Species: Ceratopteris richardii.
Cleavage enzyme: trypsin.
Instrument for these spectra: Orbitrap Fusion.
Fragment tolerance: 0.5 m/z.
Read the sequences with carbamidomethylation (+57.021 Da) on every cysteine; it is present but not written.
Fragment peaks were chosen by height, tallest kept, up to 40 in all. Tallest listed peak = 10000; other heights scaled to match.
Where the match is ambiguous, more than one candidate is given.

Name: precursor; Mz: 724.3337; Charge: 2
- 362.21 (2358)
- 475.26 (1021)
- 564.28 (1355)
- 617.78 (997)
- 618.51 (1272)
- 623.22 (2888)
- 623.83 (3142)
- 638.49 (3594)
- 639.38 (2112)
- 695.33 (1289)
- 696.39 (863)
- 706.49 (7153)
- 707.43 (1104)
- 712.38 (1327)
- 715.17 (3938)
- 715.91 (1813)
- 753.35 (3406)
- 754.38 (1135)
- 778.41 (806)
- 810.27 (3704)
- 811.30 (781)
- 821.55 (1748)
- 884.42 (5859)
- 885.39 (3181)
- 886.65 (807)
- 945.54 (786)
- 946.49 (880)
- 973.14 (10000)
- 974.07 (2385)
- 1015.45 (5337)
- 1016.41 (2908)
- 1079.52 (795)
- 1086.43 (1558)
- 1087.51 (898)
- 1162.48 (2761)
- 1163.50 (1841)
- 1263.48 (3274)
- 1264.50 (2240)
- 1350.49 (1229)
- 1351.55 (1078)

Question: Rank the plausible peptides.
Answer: PSTFMMDYLSQK
Reliability: very strong, 99%

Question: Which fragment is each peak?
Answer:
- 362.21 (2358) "y3"
- 475.26 (1021) "y4"
- 564.28 (1355) "b5"
- 617.78 (997) "n/a"
- 618.51 (1272) "n/a"
- 623.22 (2888) "y10-H2O^2"
- 623.83 (3142) "n/a"
- 638.49 (3594) "y5"
- 639.38 (2112) "n/a"
- 695.33 (1289) "b6"
- 696.39 (863) "n/a"
- 706.49 (7153) "n/a"
- 707.43 (1104) "n/a"
- 712.38 (1327) "n/a"
- 715.17 (3938) "precursor-H2O^2"
- 715.91 (1813) "n/a"
- 753.35 (3406) "y6"
- 754.38 (1135) "y6 iso1"
- 778.41 (806) "n/a"
- 810.27 (3704) "b7"
- 811.30 (781) "b7 iso1"
- 821.55 (1748) "n/a"
- 884.42 (5859) "y7"
- 885.39 (3181) "y7 iso1"
- 886.65 (807) "n/a"
- 945.54 (786) "a8"
- 946.49 (880) "n/a"
- 973.14 (10000) "n/a"
- 974.07 (2385) "n/a"
- 1015.45 (5337) "y8"
- 1016.41 (2908) "y8 iso1"
- 1079.52 (795) "n/a"
- 1086.43 (1558) "b9"
- 1087.51 (898) "b9 iso1"
- 1162.48 (2761) "y9"
- 1163.50 (1841) "y9 iso1"
- 1263.48 (3274) "y10"
- 1264.50 (2240) "y10 iso1"
- 1350.49 (1229) "y11"
- 1351.55 (1078) "y11 iso1"

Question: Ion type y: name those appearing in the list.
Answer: y3, y4, y5, y6, y7, y8, y9, y10 and y11.